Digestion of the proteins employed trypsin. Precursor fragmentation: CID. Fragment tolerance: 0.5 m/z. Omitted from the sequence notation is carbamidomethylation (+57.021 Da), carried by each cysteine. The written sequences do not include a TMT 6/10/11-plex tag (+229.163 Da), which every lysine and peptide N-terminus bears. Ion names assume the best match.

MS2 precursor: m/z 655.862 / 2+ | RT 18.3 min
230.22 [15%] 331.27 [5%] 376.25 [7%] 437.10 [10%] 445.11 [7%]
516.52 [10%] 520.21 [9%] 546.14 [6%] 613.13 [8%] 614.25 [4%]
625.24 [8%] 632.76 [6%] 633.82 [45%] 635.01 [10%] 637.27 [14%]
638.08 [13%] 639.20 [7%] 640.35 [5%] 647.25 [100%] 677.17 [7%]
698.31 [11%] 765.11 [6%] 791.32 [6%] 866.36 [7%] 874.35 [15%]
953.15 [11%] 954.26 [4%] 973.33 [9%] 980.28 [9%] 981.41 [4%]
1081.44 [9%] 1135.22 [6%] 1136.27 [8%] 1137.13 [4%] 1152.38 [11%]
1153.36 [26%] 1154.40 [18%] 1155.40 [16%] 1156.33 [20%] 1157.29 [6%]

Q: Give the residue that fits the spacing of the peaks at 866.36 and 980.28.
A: The spacing of 113.92 matches asparagine (N), whose residue mass is 114.04.

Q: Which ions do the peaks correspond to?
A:
- 376.25: y1
- 520.21: y3
- 866.36: y6
- 980.28: y7
- 331.27: b1
- 445.11: b2
- 546.14: b3
- 677.17: b4
- 791.32: b5
- 647.25: precursor-18^2
- 981.41: y7 iso1

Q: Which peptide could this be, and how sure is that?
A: TNTMNGSK (confidence 99%)

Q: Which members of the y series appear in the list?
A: y1, y3, y6 and y7.

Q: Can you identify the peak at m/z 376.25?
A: For m/z 376.25, the assignment is y1: the last residue (K), charge 1+.